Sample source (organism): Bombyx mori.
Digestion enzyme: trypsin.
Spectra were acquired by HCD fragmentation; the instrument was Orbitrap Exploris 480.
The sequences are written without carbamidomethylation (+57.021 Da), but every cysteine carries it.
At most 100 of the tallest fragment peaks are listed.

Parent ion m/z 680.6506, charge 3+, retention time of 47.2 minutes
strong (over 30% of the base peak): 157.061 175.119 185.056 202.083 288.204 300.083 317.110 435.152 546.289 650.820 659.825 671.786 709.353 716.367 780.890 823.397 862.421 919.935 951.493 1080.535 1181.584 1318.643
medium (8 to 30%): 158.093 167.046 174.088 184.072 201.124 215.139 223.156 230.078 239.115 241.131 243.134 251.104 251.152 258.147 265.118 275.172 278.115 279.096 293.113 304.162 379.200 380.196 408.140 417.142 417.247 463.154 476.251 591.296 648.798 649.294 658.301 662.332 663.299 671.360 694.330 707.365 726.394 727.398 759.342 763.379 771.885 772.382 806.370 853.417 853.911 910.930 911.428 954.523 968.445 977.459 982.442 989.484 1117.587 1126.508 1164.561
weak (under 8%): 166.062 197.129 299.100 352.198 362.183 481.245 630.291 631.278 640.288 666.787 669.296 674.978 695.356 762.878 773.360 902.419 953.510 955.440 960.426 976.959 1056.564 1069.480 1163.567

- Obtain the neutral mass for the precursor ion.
  2038.930 Da, obtained as 3 × (m/z − 1.00728).

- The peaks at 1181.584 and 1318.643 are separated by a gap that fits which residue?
  gap=137.059; residue=histidine (H); residue mass=137.059

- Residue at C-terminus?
  R = arginine.

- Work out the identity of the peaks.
  y1-NH3 (158.09), a2 (174.09), y1 (175.12), b2-H2O (184.07), b2-NH3 (185.06), b2 (202.08), internal EL-CO (215.14), internal LH-CO (223.16), internal ND (230.08), internal HT (239.12), internal EL (243.13), internal DY-CO (251.10), internal LH (251.15), internal EK (258.15), internal YE-CO (265.12), internal NY (278.12), internal DY (279.10), y2 (288.20), internal YE (293.11), b3-H2O (299.10), b3-NH3 (300.08), b3 (317.11), internal LHT (352.20), internal ELH-H2O (362.18), internal ELH (380.20), internal DYE (408.14), y3 (417.25), y7 2+ (476.25), internal ELHT (481.25), y4 (546.29), y9 2+ (591.30), y10-H2O 2+ (650.82), y10 2+ (659.83), parent-NH3 3+ (674.98), y11-H2O 2+ (707.37), y5 (709.35), y11 2+ (716.37), y12-H2O 2+ (771.89), y12-NH3 2+ (772.38), y12 2+ (780.89), y6-NH3 (806.37), y6 (823.40), y13-H2O 2+ (853.42), y13-NH3 2+ (853.91), y13 2+ (862.42), y14-H2O 2+ (910.93), y14-NH3 2+ (911.43), y14 2+ (919.94), y7 (951.49), y15-NH3 2+ (968.45), y15 2+ (976.96), y15 2+ isotope (977.46), y8 (1080.54), y9-H2O (1163.57), y9-NH3 (1164.56), y9 (1181.58), y10 (1318.64)

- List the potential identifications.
  SNDYELHTEKNYEEIR (confident, 99%)

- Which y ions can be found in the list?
  y1, y2, y3, y4, y5, y6, y7, y8, y9, y10, y11, y12, y13, y14 and y15.

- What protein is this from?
  Arylphorin (100862800, G9I6Y1), residues 313 to 328 (other genes whose proteins hold it: 1).

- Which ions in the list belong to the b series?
  b2 and b3.